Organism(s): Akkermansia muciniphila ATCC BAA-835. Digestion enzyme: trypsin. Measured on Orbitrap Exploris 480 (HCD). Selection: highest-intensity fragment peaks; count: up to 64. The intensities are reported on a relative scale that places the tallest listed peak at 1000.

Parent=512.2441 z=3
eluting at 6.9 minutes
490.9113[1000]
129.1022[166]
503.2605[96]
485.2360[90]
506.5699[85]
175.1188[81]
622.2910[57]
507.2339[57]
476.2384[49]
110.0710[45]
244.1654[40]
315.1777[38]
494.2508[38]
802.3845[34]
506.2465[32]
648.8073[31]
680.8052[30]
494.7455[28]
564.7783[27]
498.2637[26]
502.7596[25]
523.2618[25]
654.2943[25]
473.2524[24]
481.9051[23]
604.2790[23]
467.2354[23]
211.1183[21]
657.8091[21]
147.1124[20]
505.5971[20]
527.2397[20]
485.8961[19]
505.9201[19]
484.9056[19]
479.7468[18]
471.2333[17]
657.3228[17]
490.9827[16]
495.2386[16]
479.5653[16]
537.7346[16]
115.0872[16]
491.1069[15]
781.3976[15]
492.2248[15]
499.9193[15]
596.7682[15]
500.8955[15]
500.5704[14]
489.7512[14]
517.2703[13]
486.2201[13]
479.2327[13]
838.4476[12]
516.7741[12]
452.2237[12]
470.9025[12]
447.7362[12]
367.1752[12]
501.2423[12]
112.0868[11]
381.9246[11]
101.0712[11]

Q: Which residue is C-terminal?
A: R (arginine).

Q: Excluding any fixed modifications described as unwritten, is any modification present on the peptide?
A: Yes, modified as follows: oxidation on M4.

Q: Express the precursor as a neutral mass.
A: 1533.710 Da, from (m/z − 1.00728) × 3.

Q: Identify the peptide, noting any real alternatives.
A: ARDM[Oxidation]SRPTHYER (very strong, 99%)

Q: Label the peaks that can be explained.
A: 110.0710 immonium H | 112.0868 immonium R-NH3 | 175.1188 y1 | 211.1183 b2-NH3 | 315.1777 a3 | 367.1752 b6^2+ | 471.2333 y7-NH3^2+ | 479.7468 y7^2+ | 490.9113 prec-CH4SO^3+ | 506.2465 prec-H2O^3+ | 506.5699 prec-NH3^3+ | 523.2618 y8^2+ | 604.2790 y4 | 622.2910 y10-CH4SO^2+ | 654.2943 y10^2+ | 680.8052 b11^2+ | 802.3845 y6

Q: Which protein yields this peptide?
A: beta-galactosidase (Amuc_0824, B2UQC2), residues 543 to 554.

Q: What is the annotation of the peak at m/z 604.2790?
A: That peak, m/z 604.2790, is y4: the last 4 residues (HYER), charge 1+.

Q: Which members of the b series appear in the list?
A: b6 and b11.